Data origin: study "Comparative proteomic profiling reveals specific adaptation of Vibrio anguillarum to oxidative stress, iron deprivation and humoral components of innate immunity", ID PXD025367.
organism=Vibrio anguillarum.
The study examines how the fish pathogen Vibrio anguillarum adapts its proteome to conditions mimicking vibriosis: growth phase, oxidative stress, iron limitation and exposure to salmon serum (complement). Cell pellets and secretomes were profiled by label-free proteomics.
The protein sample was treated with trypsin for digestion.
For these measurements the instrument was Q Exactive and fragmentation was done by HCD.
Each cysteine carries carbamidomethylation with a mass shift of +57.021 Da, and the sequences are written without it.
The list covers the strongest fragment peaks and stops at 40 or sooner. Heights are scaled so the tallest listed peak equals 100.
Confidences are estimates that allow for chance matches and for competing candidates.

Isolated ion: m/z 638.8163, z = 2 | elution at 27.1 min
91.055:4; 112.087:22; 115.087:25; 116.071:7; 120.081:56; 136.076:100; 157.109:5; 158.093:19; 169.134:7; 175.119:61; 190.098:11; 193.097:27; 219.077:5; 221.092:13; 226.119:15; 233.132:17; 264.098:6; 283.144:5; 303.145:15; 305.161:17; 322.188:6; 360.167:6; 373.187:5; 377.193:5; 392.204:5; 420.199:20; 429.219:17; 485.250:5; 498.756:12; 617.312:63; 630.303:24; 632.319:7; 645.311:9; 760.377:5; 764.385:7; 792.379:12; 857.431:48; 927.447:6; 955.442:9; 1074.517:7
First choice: (carb)-GYRPQFYFR
Estimated confidence: fairly confident
Modifications: carbamylation on the N-terminus | Calculated monoisotopic mass: 1275.6149 Da | Precursor mass error: +2.5 ppm | Intensity explained: 78% | Bonds covered: 7 of 8 | Source protein: Elongation factor Tu (tuf, A0A191W0Y9) | Organism: Vibrio anguillarum | Observed mass: 1275.618 Da
Annotated peaks:
91.055:4 (unknown); 112.087:22 (imm. R-NH3); 115.087:25 (unknown); 116.071:7 (unknown); 120.081:56 (imm. F); 136.076:100 (imm. Y); 157.109:5 (y_1-H2O); 158.093:19 (y_1-NH3); 169.134:7 (unknown); 175.119:61 (y_1); 190.098:11 (unknown); 193.097:27 (unknown); 219.077:5 (unknown); 221.092:13 (unknown); 226.119:15 (int. PQ); 233.132:17 (unknown); 264.098:6 (b_2); 283.144:5 (unknown); 303.145:15 (unknown); 305.161:17 (y_2-NH3); 322.188:6 (y_2); 360.167:6 (unknown); 373.187:5 (int. PQF); 377.193:5 (unknown); 392.204:5 (a_3); 420.199:20 (b_3); 429.219:17 (y_6++); 485.250:5 (y_3); 498.756:12 (y_7-NH3++); 617.312:63 (a_5); 630.303:24 (parent-NH3++); 632.319:7 (y_4); 645.311:9 (b_5); 760.377:5 (y_5); 764.385:7 (a_6); 792.379:12 (b_6); 857.431:48 (y_6); 927.447:6 (a_7); 955.442:9 (b_7); 1074.517:7 (unknown)